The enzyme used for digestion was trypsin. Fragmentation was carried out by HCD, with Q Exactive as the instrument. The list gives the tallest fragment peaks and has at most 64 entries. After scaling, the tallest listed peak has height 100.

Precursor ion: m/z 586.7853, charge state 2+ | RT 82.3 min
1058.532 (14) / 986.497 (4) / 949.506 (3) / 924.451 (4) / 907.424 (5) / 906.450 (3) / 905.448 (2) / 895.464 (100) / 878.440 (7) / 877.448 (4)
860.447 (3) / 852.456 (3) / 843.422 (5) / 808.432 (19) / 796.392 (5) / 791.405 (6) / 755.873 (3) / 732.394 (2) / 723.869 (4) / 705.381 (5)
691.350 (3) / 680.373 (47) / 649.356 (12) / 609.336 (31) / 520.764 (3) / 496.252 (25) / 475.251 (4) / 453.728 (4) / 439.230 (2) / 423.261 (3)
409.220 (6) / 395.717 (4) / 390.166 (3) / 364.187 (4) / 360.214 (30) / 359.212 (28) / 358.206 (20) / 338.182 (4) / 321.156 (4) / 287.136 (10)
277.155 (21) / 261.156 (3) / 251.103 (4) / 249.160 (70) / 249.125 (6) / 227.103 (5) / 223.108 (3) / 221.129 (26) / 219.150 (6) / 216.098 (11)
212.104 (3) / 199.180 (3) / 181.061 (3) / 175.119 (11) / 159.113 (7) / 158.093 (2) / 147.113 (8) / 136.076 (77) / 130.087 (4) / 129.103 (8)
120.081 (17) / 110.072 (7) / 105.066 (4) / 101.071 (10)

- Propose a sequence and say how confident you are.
  - TFQM[+15.9949]PEYLK - 99%

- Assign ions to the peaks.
  m/z 101.071: imm(Q)
m/z 120.081: imm(F)
m/z 129.103: y1-H2O
m/z 130.087: y1-NH3
m/z 136.076: imm(Y)
m/z 147.113: y1
m/z 221.129: a2
m/z 249.125: b2
m/z 390.166: int. PEY
m/z 423.261: y3
m/z 453.728: y7-H2O++
m/z 649.356: y5
m/z 732.394: y6-CH4SO
m/z 796.392: y6
m/z 860.447: y7-CH4SO
m/z 907.424: y7-NH3
m/z 924.451: y7
Probable second peptide in the scan: LYSQALSAYR/2 at m/z 586.31, with y1 175.119, b2 277.155, y2 338.182, b3 364.187, y3 409.220, y4 496.252, y5 609.336, y6 680.373, y7 808.432, y8 895.464, y9 1058.532